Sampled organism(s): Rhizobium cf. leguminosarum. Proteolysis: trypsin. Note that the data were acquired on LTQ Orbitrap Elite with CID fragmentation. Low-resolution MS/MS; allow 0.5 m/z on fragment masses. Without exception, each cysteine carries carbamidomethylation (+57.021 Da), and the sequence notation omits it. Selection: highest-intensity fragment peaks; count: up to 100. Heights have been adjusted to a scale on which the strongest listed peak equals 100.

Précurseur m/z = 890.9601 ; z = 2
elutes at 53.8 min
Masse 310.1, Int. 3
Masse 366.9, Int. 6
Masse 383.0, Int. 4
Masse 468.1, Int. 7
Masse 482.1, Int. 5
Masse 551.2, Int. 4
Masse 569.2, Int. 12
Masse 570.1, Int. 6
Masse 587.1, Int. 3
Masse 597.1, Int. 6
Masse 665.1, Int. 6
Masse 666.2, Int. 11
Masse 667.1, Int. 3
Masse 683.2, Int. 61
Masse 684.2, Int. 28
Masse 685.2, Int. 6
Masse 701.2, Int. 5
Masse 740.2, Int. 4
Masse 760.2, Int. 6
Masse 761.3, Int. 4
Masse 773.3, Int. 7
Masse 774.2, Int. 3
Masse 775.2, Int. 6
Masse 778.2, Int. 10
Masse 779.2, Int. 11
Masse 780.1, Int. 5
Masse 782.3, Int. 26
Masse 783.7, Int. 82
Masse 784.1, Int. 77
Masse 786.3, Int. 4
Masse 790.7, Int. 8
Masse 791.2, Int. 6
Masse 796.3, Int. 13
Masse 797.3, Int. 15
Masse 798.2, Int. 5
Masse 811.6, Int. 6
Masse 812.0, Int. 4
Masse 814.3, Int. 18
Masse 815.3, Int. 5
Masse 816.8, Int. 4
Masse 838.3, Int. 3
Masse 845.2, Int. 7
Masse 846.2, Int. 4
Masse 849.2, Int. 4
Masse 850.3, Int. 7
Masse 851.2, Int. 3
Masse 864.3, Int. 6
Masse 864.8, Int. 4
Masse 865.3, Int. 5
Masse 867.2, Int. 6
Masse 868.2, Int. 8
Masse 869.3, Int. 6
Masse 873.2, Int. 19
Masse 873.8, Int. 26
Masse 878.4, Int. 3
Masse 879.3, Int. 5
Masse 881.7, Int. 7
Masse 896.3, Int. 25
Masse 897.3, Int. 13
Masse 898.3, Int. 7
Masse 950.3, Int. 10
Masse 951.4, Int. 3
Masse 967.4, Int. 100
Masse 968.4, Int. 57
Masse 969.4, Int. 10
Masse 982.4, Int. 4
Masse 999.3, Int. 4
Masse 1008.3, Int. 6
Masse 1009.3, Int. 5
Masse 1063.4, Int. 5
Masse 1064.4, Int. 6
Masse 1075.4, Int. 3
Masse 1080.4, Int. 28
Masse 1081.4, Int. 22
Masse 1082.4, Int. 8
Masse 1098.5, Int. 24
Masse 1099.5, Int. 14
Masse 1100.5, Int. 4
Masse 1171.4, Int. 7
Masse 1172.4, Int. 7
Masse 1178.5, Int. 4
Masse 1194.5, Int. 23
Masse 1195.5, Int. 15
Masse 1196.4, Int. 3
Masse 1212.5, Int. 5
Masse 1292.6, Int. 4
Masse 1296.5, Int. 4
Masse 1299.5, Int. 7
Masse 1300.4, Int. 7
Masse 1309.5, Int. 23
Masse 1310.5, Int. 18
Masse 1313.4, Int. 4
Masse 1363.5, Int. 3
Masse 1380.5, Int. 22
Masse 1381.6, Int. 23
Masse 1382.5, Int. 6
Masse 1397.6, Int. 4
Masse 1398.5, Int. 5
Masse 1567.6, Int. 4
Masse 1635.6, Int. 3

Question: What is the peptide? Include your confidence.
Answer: LSTVADNIANVNTTGYK
Assignment confidence: confident, 99%

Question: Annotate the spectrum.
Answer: {"310.1": "y2", "366.9": "y3", "383.0": "b4-H2O", "468.1": "y4", "551.2": "y5-H2O", "569.2": "y5 or b6-H2O", "587.1": "b6", "665.1": "y6-H2O", "666.2": "y6-NH3", "667.1": "y6-NH3 isotope", "683.2": "y6", "701.2": "b7", "782.3": "y7", "786.3": "a8", "790.7": "y15++", "796.3": "b8-H2O", "797.3": "b8-NH3", "798.2": "b8-NH3 isotope", "814.3": "b8", "815.3": "b8 isotope", "868.2": "b9-NH3", "878.4": "y8-H2O", "879.3": "y8-NH3", "896.3": "y8", "897.3": "y8 isotope", "950.3": "y9-NH3", "951.4": "y9-NH3 isotope", "967.4": "y9", "968.4": "y9 isotope", "982.4": "b10-NH3", "1063.4": "y10-NH3", "1080.4": "y10", "1098.5": "b11", "1099.5": "b11 isotope", "1194.5": "y11", "1195.5": "y11 isotope", "1212.5": "b12", "1292.6": "y12-NH3", "1296.5": "b13-NH3", "1309.5": "y12", "1310.5": "y12 isotope", "1363.5": "y13-NH3", "1380.5": "y13", "1381.6": "y13 isotope", "1397.6": "b14-NH3"}

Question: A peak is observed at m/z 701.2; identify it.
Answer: m/z 701.2 is identified as b7, representing the first 7 residues (LSTVADN), charge 1+.